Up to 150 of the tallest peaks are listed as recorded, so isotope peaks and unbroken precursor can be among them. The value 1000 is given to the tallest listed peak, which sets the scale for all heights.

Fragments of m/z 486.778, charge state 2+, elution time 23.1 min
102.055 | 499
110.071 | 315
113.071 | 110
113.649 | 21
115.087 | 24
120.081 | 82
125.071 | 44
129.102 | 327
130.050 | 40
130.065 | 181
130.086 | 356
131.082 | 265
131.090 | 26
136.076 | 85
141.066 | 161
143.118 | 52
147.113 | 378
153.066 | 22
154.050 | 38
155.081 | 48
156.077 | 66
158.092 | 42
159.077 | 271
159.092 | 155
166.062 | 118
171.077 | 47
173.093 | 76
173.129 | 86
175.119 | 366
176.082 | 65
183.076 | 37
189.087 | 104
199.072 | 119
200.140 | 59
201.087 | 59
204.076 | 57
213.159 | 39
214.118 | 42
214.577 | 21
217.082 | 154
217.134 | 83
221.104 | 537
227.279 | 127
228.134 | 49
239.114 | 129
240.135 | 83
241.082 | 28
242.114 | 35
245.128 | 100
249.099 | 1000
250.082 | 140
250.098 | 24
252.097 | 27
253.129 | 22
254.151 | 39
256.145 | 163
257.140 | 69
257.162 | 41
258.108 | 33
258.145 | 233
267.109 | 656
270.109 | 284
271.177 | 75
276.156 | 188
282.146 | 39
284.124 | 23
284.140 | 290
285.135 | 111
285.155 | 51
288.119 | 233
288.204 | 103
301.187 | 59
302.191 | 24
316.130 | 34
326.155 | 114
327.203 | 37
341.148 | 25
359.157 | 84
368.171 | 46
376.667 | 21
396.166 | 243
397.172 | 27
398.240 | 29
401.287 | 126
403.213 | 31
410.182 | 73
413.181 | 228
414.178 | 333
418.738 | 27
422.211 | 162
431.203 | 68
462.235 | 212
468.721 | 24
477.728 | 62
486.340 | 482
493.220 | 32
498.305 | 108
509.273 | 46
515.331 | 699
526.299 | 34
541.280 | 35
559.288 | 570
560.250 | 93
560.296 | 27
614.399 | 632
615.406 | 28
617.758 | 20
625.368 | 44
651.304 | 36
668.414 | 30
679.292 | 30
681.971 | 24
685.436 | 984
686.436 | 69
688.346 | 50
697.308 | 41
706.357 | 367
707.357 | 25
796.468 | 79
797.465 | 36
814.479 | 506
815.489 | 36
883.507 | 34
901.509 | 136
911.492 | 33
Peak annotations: {"175.12": "y1+ +R", "288.20": "y2+ +L", "401.29": "y3+ +L", "515.33": "y4+ +N", "614.40": "y5+ +V", "685.44": "y6+ +A", "814.48": "y7+ +E", "901.51": "y8+ +S", "159.08": "b2+ +AS", "288.12": "b3+ +E", "359.16": "b4+ +A", "158.09": "y1-NH3+", "271.18": "y2-NH3+", "498.31": "y4-NH3+", "668.41": "y6-NH3+", "796.47": "y7-H2O+", "883.51": "y8-H2O+", "141.07": "b2-H2O+", "270.11": "b3-H2O+", "341.15": "b4-H2O+", "131.08": "a2+", "285.16": "int AVN", "327.20": "int VNL", "398.24": "int AVNL", "102.06": "immonium E", "615.41": "y5+ iso1", "686.44": "y6+ iso1", "797.47": "y7-H2O+ iso1", "815.49": "y7+ iso1"}
Proposed peptides:
1. ASEAVNLLR 0.99
Modified residues: none | Molecular formula: C41H73N13O14 | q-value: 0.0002 | Observed mass: 971.541 Da | Cleavage: one end was not made by the enzyme | Order not fixed by the main ion series: none

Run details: Digestion protease: trypsin. Which fragmentation method? HCD.